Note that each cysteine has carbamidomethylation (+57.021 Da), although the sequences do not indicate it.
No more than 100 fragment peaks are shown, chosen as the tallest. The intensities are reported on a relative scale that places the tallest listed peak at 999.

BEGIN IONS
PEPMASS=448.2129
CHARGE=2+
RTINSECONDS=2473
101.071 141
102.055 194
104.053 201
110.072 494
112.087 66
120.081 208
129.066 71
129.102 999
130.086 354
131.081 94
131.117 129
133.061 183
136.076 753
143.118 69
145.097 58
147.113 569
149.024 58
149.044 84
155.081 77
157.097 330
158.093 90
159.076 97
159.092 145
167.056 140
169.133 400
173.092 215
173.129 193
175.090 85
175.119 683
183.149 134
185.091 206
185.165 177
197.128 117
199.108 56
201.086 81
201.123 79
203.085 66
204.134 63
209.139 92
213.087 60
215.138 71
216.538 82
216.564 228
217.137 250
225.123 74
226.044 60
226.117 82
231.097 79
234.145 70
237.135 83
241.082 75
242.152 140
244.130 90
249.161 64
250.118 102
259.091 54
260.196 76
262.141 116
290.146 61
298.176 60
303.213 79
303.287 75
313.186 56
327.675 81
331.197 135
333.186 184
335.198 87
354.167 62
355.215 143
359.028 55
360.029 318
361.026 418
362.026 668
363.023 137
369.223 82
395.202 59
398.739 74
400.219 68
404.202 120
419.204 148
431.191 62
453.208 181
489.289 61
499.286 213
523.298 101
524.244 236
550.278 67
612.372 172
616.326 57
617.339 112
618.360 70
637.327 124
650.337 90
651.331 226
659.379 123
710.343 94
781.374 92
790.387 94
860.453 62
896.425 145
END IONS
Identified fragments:
175.119: y1 +R
290.146: y2 +D
453.208: y3 +Y
524.244: y4 +A
637.327: y5 +L
259.091: b2 +EE
158.093: y1-NH3
241.082: b2-H2O
354.167: b3-H2O
102.055: a1
231.097: a2
112.087: R-NH3 immonium
136.076: Y immonium
Rank 1: EELAYDR (prob. 99%)
Modified residues: none
Chemical formula: C38H58N10O15
Mass error: +3.3 ppm
Intensity explained: 17%
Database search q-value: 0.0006
Source protein: Membrane protein MLC1 (MLC1, Q15049)
Protein positions: 8-14
Protein's organism: Homo sapiens
Neutral mass: 894.411 Da

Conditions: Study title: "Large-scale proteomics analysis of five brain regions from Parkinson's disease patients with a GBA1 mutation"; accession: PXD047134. The sample under study is from Homo sapiens. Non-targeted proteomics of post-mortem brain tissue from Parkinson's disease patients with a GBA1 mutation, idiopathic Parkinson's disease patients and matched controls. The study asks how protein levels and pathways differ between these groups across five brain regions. Sample details: material: brain tissue; clinical group: control. The protein sample was treated with trypsin for digestion. Fragmentation by HCD; spectra measured on Q Exactive HF.